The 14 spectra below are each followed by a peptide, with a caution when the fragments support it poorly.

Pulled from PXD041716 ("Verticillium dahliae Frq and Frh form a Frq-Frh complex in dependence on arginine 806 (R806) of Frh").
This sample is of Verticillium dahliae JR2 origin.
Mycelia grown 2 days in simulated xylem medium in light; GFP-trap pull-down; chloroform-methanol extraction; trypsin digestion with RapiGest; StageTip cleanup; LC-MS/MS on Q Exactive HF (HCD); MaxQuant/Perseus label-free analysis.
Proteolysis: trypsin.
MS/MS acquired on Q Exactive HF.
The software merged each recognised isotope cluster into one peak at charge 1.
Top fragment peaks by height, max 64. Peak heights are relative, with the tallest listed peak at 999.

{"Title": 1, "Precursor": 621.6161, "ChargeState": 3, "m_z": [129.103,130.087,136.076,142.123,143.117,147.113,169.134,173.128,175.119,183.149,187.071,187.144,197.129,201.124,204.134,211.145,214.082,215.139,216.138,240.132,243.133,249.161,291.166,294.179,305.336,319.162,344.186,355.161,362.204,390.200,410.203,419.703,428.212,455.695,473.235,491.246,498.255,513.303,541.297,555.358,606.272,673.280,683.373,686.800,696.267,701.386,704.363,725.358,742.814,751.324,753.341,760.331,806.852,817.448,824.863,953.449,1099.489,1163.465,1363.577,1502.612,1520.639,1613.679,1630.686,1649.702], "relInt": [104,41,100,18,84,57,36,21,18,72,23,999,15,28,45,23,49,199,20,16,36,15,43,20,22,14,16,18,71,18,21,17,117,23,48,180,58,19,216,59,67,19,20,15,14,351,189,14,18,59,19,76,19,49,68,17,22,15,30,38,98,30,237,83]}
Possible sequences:
* TLEGVSIGDSLFDEAGSK and a calcium ion in place of two protons (+37.947 Da), position not fixed by the fragments (prob. 90%)
Fragment matches:
ion	m/z
y1	147.11
y3	291.17
y4	362.20
y5	491.25
y6	606.27
y7	753.34
y9	953.45
y11	1163.47
y13	1363.58
y15++	760.33
y16++	824.86
b2	215.14
b3	344.19
y1-H2O	129.10
y1-NH3	130.09
y2-H2O	216.14
y5-H2O	473.24
y13-H2O++	673.28
y15-NH3	1502.61
y15-H2O++	751.32
y16-H2O	1630.69
b2-H2O	197.13
a2	187.14
internal-SI-CO	173.13
internal-EG	187.07
internal-SI	201.12
internal-LE	243.13

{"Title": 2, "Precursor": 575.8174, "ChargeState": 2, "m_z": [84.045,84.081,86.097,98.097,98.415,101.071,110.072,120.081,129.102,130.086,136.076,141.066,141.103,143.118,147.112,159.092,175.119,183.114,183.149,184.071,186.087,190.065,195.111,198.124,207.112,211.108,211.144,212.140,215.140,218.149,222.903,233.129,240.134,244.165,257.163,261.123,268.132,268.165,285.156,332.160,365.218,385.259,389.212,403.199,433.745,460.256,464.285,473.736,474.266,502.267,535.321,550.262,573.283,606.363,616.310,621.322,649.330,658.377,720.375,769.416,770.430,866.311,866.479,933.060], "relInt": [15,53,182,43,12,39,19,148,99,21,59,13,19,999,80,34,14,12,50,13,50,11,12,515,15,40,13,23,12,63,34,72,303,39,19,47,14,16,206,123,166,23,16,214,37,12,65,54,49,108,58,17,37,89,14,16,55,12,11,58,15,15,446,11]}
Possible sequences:
* (+57.02)-LNPYAAVFAK (prob. 70%)
Fragment matches:
ion	m/z
y1	147.11
y2	218.15
y3	365.22
y4	464.29
y5	535.32
y5++	268.17
y6	606.36
y7	769.42
y8	866.48
y8++	433.75
b2	285.16
b5	616.31
y1-H2O	129.10
y1-NH3	130.09
b2-NH3	268.13
a1	143.12
a2	257.16
internal-PY-CO	233.13
internal-PY	261.12
internal-PYA	332.16
internal-PYAA	403.20
internal-PYAAV	502.27
internal-PYAAVF	649.33
Imm-K-NH3	84.08
Imm-L/I	86.10
Imm-F	120.08
Imm-Y	136.08

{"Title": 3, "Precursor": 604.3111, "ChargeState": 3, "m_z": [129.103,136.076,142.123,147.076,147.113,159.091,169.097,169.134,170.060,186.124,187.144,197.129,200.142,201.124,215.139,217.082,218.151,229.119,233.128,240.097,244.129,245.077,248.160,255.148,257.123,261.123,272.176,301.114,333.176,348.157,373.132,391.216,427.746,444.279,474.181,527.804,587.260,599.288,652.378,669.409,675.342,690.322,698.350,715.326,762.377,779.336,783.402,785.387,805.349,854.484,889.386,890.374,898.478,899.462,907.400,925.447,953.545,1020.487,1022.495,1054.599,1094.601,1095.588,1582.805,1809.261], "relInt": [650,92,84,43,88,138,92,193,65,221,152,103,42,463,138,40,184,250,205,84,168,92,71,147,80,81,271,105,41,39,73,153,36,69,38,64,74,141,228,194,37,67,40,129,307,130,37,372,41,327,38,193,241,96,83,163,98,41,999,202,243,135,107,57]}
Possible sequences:
* LTDEQQPVISVNSNHK picked at isotope +2 (prob. 99%)
Fragment matches:
ion	m/z
y1	147.11
y5	599.29
y6	698.35
y7	785.39
y8	898.48
y10	1094.60
b2	215.14
b5	587.26
b6	715.33
y1-H2O	129.10
b2-H2O	197.13
a2	187.14

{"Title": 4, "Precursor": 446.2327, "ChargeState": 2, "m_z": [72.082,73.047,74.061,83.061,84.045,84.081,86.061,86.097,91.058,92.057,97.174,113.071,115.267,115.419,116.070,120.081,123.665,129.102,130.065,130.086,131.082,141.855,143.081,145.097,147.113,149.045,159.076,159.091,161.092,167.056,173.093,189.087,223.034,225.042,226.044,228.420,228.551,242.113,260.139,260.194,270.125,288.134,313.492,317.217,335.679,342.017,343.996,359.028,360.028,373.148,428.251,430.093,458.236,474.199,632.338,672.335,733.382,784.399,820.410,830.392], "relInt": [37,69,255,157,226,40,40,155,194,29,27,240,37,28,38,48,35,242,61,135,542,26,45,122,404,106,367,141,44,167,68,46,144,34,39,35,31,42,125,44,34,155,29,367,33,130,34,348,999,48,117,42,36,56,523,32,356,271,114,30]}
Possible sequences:
* ASTWEGIK (prob. 99%)
Fragment matches:
ion	m/z
y1	147.11
y2	260.19
y3	317.22
y5	632.34
y6	733.38
y7	820.41
b2	159.08
y1-H2O	129.10
y1-NH3	130.09
y4-H2O	428.25
b3-H2O	242.11
a2	131.08
internal-WEG	373.15
internal-TWEG	474.20
Imm-T	74.06
Imm-E-H2O	84.05
Imm-K-NH3	84.08
Imm-L/I	86.10
Imm-W	159.09

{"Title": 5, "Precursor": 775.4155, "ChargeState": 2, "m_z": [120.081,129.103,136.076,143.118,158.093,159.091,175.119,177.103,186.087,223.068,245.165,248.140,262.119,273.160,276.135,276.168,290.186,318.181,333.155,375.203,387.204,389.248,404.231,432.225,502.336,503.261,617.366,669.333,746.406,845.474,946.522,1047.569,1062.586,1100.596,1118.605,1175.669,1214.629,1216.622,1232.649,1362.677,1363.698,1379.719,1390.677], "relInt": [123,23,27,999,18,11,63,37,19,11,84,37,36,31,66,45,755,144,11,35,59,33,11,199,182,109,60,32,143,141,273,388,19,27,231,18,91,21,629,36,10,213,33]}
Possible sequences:
* (+57.02)-LFNATTVEDLITR (prob. 75%)
Fragment matches:
ion	m/z
y1	175.12
y2	276.17
y3	389.25
y4	502.34
y5	617.37
y6	746.41
y7	845.47
y8	946.52
y9	1047.57
y10	1118.61
y11	1232.65
y12	1379.72
b2	318.18
b3	432.23
b4	503.26
y1-NH3	158.09
y10-H2O	1100.60
y11-H2O	1214.63
a1	143.12
a2	290.19
a3	404.23
internal-NA	186.09
internal-FN	262.12
internal-FNA	333.16
Imm-F	120.08

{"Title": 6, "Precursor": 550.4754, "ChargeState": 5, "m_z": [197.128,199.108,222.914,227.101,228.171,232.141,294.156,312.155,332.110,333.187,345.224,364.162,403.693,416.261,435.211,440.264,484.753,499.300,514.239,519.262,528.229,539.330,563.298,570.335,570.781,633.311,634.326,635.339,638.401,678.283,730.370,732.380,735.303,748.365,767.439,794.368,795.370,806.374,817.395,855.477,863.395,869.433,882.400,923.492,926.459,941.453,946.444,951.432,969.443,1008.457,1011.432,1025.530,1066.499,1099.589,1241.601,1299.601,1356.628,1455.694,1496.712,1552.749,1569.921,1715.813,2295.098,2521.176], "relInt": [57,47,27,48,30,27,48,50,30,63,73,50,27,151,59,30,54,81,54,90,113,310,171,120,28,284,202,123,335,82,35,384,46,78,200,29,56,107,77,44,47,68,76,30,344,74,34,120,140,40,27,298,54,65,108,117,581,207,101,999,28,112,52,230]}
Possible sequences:
* VKPEHANEKYPVDTDVH(+57.02)VNWTGR (prob. 70%)
Fragment matches:
ion	m/z
y2	232.14
y3	333.19
y4	519.26
y5	633.31
y6	732.38
y7	926.46
y8	1025.53
y9++	570.78
y10	1241.60
y11	1356.63
y12	1455.69
y13	1552.75
y14	1715.81
y19	2295.10
y21	2521.18
b2	228.17
internal-PV	197.13
internal-PE-CO	199.11
internal-PE	227.10
internal-VH(+57.02)	294.16
internal-PVD	312.16
internal-DTD	332.11
internal-PEH	364.16
internal-PVDTD	528.23
internal-PEHANE	678.28

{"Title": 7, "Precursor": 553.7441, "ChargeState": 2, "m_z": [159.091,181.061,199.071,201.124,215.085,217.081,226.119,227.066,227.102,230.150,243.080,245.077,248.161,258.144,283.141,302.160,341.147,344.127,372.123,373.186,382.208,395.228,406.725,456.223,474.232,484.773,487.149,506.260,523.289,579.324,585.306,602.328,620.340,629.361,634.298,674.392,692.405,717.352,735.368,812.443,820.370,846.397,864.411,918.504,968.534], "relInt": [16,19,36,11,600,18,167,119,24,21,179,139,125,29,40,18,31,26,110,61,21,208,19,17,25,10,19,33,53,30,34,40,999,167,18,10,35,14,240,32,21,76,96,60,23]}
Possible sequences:
* C(+39.99)VEDPQFTK (prob. 75%)
Fragment matches:
ion	m/z
y2	248.16
y3	395.23
y4	523.29
y5	620.34
y6	735.37
y7	864.41
b2	243.08
b3	372.12
b4	487.15
y2-H2O	230.15
y4-NH3	506.26
y5-H2O	602.33
y5-NH3++	302.16
y6-H2O	717.35
y7-H2O	846.40
a2	215.09
a3	344.13
internal-ED-CO	217.08
internal-PQ	226.12
internal-ED-H2O	227.07
internal-ED	245.08
internal-DPQ	341.15
internal-PQF	373.19
internal-PQFT	474.23

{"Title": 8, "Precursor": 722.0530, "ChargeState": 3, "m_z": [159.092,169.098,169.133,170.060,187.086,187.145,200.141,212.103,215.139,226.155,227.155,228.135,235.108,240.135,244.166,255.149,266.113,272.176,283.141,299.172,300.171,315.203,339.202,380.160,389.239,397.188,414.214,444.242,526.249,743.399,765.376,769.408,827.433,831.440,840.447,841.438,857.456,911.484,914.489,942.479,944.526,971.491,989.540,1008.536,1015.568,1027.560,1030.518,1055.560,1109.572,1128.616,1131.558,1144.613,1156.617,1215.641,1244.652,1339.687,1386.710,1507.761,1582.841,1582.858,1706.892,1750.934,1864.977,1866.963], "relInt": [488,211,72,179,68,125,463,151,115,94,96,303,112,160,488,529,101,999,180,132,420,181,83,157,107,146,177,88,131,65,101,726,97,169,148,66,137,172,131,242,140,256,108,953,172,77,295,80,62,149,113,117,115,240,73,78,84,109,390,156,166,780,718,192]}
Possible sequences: not identified

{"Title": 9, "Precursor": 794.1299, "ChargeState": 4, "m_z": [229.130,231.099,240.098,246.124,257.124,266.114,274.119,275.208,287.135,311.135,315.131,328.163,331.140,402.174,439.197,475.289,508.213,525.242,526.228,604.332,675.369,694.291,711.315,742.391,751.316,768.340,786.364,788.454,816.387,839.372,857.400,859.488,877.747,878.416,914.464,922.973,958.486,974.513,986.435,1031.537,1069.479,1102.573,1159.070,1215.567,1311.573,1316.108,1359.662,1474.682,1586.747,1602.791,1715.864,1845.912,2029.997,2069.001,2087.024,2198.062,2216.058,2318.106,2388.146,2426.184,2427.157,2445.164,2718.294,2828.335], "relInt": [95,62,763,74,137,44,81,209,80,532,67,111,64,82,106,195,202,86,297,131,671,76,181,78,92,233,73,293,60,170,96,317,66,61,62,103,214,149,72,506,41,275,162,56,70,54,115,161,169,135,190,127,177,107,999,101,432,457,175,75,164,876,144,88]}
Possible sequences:
* (+57.02)-QAAQSWGATEGNAELKDEQAGDAIAEAEKK (prob. 45%)
Fragment matches:
ion	m/z
y2	275.21
y4	475.29
y5	604.33
y6	675.37
y7	788.45
y8	859.49
y9	974.51
y10	1031.54
y11	1102.57
y13	1359.66
y14	1474.68
y15	1602.79
y16	1715.86
y17++	922.97
y18++	958.49
y19	2030.00
y20	2087.02
y21	2216.06
y22++	1159.07
y23	2388.15
y24	2445.16
y25++	1316.11
y25+++	877.75
y26	2718.29
b2	257.12
b3	328.16
b7	786.36
b8	857.40
y17-NH3++	914.46
y20-H2O	2069.00
y21-H2O	2198.06
y24-H2O	2427.16
y27-H2O	2828.34
b2-NH3	240.10
b3-NH3	311.14
b4-NH3	439.20
b5-H2O	525.24
b5-NH3	526.23
b6-H2O	711.32
b7-H2O	768.34
b8-H2O	839.37
b10-H2O	1069.48
b13-H2O	1311.57
a2	229.13
internal-TE	231.10
internal-SW-CO	246.12
internal-SW	274.12
internal-AQS	287.14
internal-NAE	315.13
internal-SWG	331.14
internal-QSW	402.17

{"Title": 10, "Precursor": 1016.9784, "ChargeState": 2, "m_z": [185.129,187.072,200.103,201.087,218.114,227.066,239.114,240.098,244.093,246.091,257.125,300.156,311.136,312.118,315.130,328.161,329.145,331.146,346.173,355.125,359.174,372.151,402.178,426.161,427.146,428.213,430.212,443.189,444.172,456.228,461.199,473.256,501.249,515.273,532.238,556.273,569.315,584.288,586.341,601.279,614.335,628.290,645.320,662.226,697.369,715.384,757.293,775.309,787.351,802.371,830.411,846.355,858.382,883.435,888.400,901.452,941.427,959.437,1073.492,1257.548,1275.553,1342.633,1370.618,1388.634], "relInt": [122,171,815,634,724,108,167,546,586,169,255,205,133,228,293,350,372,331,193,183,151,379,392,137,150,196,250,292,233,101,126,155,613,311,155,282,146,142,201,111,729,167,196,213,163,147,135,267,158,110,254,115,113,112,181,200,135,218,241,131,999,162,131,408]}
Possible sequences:
* (+43.01)-VGVMAITDAGDSDILADQQA (prob. 55%)
Fragment matches:
ion	m/z
y2	218.11
y3	346.17
y4	461.20
y5	532.24
y6	645.32
b2	200.10
b4	430.21
b5	501.25
b6	614.34
b7	715.38
b8	830.41
b9	901.45
b11	1073.49
b13	1275.55
b14	1388.63
y2-NH3	201.09
y3-H2O	328.16
y3-NH3	329.15
y4-H2O	443.19
y4-NH3	444.17
y6-NH3	628.29
b7-H2O	697.37
b9-H2O	883.44
b13-H2O	1257.55
b14-H2O	1370.62
a5	473.26
a6	586.34
internal-AI	185.13
internal-DA	187.07
internal-DQ	244.09
internal-QQ	257.13
internal-LAD	300.16
internal-ADQ	315.13
internal-GVMA	359.17
internal-DQQ	372.15
internal-LADQ	428.21

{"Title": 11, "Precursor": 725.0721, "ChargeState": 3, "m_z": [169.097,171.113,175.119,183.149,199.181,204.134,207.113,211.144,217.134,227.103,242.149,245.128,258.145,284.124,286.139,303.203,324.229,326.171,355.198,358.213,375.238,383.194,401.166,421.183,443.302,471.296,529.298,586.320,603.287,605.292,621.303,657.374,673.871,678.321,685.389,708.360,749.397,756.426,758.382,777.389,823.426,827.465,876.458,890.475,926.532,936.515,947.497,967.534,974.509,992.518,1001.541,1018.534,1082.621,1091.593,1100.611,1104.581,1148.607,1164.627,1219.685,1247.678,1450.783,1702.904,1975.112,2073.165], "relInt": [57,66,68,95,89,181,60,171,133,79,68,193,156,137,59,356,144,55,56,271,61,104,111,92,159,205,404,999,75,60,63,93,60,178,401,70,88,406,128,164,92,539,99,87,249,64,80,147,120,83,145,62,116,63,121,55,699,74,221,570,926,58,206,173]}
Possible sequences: unassigned

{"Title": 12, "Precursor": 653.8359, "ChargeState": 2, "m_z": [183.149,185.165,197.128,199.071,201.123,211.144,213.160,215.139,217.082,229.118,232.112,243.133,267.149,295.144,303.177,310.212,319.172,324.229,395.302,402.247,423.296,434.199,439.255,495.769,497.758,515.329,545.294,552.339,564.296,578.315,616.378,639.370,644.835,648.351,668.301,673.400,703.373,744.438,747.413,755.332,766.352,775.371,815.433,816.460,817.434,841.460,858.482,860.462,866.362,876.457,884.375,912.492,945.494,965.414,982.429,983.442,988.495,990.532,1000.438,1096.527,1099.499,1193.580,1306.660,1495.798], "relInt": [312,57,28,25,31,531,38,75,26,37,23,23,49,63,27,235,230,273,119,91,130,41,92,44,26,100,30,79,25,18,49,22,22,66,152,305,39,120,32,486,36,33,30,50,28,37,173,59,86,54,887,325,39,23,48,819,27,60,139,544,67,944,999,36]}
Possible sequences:
* LPLVESAYDGSR (prob. 99%)
Fragment matches:
ion	m/z
y3	319.17
y4	434.20
y6	668.30
y7	755.33
y8	884.38
y9	983.44
y10	1096.53
y11	1193.58
b2	211.14
b3	324.23
b4	423.30
b5	552.34
b6	639.37
b9	988.50
y8-H2O	866.36
a2	183.15
a4	395.30
p-H2O++	644.84
p	1306.66
internal-LV-CO	185.17
internal-ES-H2O	199.07
internal-VE-CO	201.12
internal-LV	213.16
internal-ES	217.08
internal-VE	229.12
internal-PLV	310.21
internal-PLVE	439.26

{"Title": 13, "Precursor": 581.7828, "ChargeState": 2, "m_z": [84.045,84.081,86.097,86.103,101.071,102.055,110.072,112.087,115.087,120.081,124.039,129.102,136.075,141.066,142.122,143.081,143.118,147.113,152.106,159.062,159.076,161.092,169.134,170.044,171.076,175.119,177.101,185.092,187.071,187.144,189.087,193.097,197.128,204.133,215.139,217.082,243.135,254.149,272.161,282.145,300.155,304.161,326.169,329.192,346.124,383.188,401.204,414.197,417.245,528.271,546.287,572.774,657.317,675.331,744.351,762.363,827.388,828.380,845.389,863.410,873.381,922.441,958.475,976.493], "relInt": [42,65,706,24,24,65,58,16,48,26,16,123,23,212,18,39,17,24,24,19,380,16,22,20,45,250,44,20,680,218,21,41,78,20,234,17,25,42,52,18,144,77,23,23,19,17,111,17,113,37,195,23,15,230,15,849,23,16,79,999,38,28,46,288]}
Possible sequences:
* GELTSEELER (prob. 99%)
Fragment matches:
ion	m/z
y1	175.12
y2	304.16
y3	417.25
y4	546.29
y5	675.33
y6	762.36
y7	863.41
y8	976.49
b2	187.07
b3	300.16
b4	401.20
y5-H2O	657.32
y6-H2O	744.35
y8-H2O	958.48
b3-H2O	282.15
b4-H2O	383.19
a2	159.08
a3	272.16
p-H2O++	572.77
internal-TS-CO	161.09
internal-TS-H2O	171.08
internal-LT-CO	187.14
internal-TS	189.09
internal-LT-H2O	197.13
internal-LT	215.14
internal-SE	217.08
internal-EL	243.14
internal-SEE	346.12
Imm-E-H2O	84.05
Imm-L/I	86.10
Imm-E	102.06
Imm-R-NH3	112.09

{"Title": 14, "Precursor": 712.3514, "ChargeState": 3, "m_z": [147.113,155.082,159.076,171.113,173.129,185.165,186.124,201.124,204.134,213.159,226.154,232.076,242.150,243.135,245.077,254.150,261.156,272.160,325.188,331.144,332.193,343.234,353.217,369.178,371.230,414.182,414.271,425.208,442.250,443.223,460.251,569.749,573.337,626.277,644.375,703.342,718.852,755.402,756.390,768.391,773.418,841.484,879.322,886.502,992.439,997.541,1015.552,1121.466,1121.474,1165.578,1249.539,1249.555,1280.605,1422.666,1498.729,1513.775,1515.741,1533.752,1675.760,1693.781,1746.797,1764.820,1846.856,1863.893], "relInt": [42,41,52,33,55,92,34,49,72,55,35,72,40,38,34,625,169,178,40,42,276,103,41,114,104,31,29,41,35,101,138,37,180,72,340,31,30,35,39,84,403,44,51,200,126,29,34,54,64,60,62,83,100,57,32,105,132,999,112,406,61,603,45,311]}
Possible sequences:
* ASLVAC(+57.02)PGVDEQLEALQAGGK with a sodium ion in place of a proton (+21.982 Da); the site is not settled (prob. 90%)
Fragment matches:
ion	m/z
y1	147.11
y2	204.13
y3	261.16
y4	332.19
y5	460.25
y6	573.34
y7	644.38
y8	773.42
y9	886.50
y12	1280.61
y14++	718.85
y15	1533.75
y16	1693.78
y17	1764.82
y18	1863.89
b2	159.08
b3	272.16
b4	371.23
b10	992.44
b11	1121.47
b12	1249.56
y2-H2O	186.12
y5-NH3	443.22
y8-H2O	755.40
y8-NH3	756.39
y10-NH3	997.54
y15-H2O	1515.74
y16-H2O	1675.76
y17-H2O	1746.80
y18-NH3	1846.86
b3-H2O	254.15
b4-H2O	353.22
a4	343.23
internal-PG	155.08
internal-VA	171.11
internal-SL-CO	173.13
internal-LV-CO	185.17
internal-SL	201.12
internal-LV	213.16
internal-AC(+57.02)	232.08
internal-QL	242.15
internal-LE	243.14
internal-VAC(+57.02)	331.14
internal-C(+57.02)PGV	414.18